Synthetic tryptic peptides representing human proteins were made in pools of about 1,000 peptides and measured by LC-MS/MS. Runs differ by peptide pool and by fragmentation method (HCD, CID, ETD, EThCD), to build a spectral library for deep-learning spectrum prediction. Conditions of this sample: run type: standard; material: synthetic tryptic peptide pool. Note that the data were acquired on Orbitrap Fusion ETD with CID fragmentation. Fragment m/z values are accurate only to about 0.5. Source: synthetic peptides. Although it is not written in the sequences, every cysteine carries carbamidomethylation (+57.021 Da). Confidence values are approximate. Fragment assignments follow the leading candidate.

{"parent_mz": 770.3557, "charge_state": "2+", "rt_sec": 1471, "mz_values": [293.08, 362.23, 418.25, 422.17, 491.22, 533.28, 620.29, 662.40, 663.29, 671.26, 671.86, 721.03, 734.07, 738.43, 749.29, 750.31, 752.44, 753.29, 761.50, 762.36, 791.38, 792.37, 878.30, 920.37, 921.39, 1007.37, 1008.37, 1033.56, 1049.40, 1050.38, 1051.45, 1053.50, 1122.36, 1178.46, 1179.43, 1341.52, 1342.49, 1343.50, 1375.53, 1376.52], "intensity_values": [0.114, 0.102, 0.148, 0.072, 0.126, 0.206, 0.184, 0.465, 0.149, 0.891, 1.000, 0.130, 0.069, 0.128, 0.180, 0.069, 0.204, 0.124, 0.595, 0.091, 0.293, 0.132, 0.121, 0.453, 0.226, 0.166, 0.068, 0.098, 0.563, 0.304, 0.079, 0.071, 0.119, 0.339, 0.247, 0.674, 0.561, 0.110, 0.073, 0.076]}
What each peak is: {"y4": 418.25, "y5 +D": 533.28, "y6 +E": 662.40, "y7 +E": 791.38, "y8 +E": 920.37, "y9 +E": 1049.40, "y10 +E": 1178.46, "y11 +Y": 1341.52, "y11²⁺": 671.26, "y12²⁺ +V": 721.03, "b3 +VVY": 362.23, "b4 +E": 491.22, "b5 +E": 620.29, "b6 +E": 749.29, "b7 +E": 878.30, "b8 +E": 1007.37, "b9 +D": 1122.36, "b12-H2O": 1375.53, "b12-NH3": 1376.52, "precursor-H2O²⁺": 761.50, "y6+i": 663.29, "b6+i": 750.31, "y7+i": 792.37, "y8+i": 921.39, "b8+i": 1008.37, "y9+i": 1050.38, "y11+i": 1342.49}
Candidate peptides: {"VVYEEEEEDGTLK": "very high, 99%"}
Modified residues: none
Chemical formula: C66H102N14O28
Calculated mass: 1538.6988 Da
Share of listed intensity explained: 75%
Bond coverage: 9 of 12
Precursor neutral mass: 1538.697 Da
Termini: one end was not made by the enzyme
Stretches of unproven order: G10-K13